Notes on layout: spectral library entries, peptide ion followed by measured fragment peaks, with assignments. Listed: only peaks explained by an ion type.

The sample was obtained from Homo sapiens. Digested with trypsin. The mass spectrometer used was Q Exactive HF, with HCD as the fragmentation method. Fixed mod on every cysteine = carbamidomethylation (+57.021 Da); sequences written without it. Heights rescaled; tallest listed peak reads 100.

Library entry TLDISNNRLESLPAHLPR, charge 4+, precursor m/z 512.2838
187.144=100 = a2 / 201.124=49 = internal IS / 690.407=48 = y6 / 802.437=39 = y14^2+ / 110.072=30 = imm(H) / 345.706=30 = y6^2+ / 173.129=21 = internal IS-28 / 215.139=18 = b2 / 272.172=15 = y2 / 229.119=15 = internal LD
522.318=12 = y4 / 261.661=12 = y4^2+ / 175.119=11 = y1 / 593.356=9 = y5 / 385.256=8 = y3 / 758.915=7 = y13^2+ / 611.333=7 = y16^3+ / 914.469=7 = b8 / 330.168=6 = b3 / 169.098=6 = internal PA
535.293=5 = y14^3+ / 102.056=5 = imm(E)
Reliability: very high

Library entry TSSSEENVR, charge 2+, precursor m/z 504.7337
820.380=100 = y7 / 175.119=79 = y1 / 161.092=56 = a2 / 158.093=55 = y1-17 / 189.087=33 = b2 / 112.087=29 = imm(R-17) / 517.273=26 = y4 / 646.312=21 = y5 / 171.077=19 = b2-18 / 258.108=11 = b3-18
907.411=11 = y8 / 102.056=11 = imm(E) / 388.235=9 = y3 / 157.109=9 = y1-18
Reliability: very high